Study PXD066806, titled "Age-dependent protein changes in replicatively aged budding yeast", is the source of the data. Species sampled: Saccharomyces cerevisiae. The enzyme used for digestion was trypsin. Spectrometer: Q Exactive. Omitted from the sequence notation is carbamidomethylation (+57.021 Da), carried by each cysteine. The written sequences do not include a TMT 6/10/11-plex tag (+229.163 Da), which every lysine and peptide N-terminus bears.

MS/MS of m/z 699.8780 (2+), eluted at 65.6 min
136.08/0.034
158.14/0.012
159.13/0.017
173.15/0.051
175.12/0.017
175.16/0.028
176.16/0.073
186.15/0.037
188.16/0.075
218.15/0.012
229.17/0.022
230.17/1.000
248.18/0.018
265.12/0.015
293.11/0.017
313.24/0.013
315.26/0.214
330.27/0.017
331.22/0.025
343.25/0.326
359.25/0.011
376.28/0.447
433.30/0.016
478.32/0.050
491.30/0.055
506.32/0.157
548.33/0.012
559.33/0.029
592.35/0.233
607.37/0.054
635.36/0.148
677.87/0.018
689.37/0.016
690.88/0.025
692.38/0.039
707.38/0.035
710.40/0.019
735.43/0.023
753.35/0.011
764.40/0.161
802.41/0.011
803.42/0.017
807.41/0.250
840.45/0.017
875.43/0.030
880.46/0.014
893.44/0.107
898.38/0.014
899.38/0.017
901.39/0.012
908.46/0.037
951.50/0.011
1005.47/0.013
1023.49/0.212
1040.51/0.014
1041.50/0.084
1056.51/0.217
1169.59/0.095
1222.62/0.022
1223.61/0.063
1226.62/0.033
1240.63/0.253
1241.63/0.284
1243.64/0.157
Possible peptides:
1) LYEGDTDK, 99%
Modified residues: only the fixed ones | Formula: C56[13C]8H101N11[15N]2O21 | Mass error: -2.1 ppm | Intensity explained: 70% | Cleavages seen: 7 of 7 | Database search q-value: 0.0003 | Taxon: Saccharomyces cerevisiae | Order not fixed by the main ion series: none
Explained peaks:
| m/z | ion |
|---|---|
| 376.28 | y1 +K |
| 491.30 | y2 +D |
| 592.35 | y3 +T |
| 707.38 | y4 +D |
| 764.40 | y5 +G |
| 893.44 | y6 +E |
| 1056.51 | y7 +Y |
| 343.25 | b1 +L |
| 506.32 | b2 +Y |
| 635.36 | b3 +E |
| 692.38 | b4 +G |
| 807.41 | b5 +D |
| 908.46 | b6 +T |
| 1023.49 | b7 +D |
| 359.25 | y1-NH3 |
| 689.37 | y4-H2O |
| 875.43 | y6-H2O |
| 1005.47 | b7-H2O |
| 315.26 | a1 |
| 478.32 | a2 |
| 607.37 | a3 |
| 880.46 | a6 |
| 690.88 | precursor-H2O^2 |
| 265.12 | int(YE-CO) |
| 293.11 | int(YE) |
| 136.08 | immonium Y |
| 230.17 | tag ion |